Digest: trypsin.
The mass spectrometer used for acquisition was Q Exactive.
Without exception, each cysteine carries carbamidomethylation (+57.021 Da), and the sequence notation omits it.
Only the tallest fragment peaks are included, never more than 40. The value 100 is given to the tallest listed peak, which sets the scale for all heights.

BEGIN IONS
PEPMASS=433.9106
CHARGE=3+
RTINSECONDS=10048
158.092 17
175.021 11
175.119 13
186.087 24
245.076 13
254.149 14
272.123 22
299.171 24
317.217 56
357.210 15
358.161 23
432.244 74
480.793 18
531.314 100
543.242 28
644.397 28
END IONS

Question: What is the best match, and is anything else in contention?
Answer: NALDELIVDGIK (confident)

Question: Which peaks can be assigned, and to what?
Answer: 317.217 y3 | 432.244 y4 | 531.314 y5 | 644.397 y6 | 186.087 b2 | 299.171 b3 | 543.242 b5 | 158.092 a2 | 245.076 internal-DE | 272.123 internal-VDG | 358.161 internal-LDE